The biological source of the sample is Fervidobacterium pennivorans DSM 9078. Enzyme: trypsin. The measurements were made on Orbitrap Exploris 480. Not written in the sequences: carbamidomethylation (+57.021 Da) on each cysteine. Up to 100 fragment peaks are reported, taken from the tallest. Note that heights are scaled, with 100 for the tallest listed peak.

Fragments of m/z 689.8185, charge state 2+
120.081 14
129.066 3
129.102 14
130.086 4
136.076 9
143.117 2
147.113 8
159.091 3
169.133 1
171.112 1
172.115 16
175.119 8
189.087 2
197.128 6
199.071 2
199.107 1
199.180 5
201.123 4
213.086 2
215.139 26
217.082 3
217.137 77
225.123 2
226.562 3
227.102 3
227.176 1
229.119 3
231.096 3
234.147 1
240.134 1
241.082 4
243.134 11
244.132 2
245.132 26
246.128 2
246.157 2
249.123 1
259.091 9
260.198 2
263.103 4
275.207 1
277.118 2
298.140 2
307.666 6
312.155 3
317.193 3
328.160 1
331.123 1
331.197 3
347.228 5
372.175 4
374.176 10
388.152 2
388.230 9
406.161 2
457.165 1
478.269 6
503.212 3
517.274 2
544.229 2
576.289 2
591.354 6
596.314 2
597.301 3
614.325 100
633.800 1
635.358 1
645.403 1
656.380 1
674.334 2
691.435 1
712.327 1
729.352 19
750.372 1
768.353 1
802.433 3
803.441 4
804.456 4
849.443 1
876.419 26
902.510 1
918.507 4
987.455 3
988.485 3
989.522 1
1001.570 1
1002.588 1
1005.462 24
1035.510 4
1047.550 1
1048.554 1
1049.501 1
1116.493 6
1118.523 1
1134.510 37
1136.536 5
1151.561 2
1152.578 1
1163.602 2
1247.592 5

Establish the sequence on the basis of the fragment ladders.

Precursor (2+) at m/z 689.8185: neutral mass 1377.622 Da.

With water plus a proton (19.018) as the starting point, the y ladder from the C-terminus reads:
y1 175.119: +156.101 = R
y2 246.157: +71.038 = A
y3 317.193: +71.036 = A
y4 388.230: +71.037 = A
y5 517.274: +129.044 = E
y6 614.325: +97.051 = P
y7 729.352: +115.027 = D
y8 876.419: +147.067 = F
y9 1005.462: +129.043 = E
y10 1134.510: +129.048 = E
y11 1247.592: +113.082 = L/I
Subtract the last y ion from the whole peptide (MH+): 131.04 = M

b ions read from the N-terminal end; the starting point is a proton (1.007):
b2 245.132: +244.125 = a gap consistent with F + P, or L/I + M
b3 374.176: +129.044 = E
b4 503.212: +129.036 = E

The peptide that matches is MLEEFDPEAAAR, with a calculated mass of 1377.623 Da. The mass differences alone cannot distinguish L from I.

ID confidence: secure, 99%
Interpreted peaks:
120.081,immonium F
175.119,y1
199.107,int(PE-CO)
213.086,int(DP)
217.137,a2
227.102,int(PE)
231.096,int(EE-CO)
241.082,int(EE-H2O)
245.132,b2
246.157,y2
249.123,int(EF-CO)
259.091,int(EE)
263.103,int(FD)
277.118,int(EF)
298.140,int(PEA)
307.666,y6(2+)
317.193,y3
372.175,int(LEE)
374.176,b3
388.152,int(EEF-H2O)
388.230,y4
406.161,int(EEF)
503.212,b4
517.274,y5
596.314,y6-H2O
597.301,y6-NH3
614.325,y6
712.327,y7-NH3
729.352,y7
876.419,y8
987.455,y9-H2O
1005.462,y9
1116.493,y10-H2O
1134.510,y10
1247.592,y11
Likely interfering peptide: EISENNVIMSIK, charge 2, m/z 688.86; its peaks: y1 147.113, b2 243.134, y2 260.198, y3 347.228, y4 478.269, y5 591.354, y8 918.507, y9 1047.550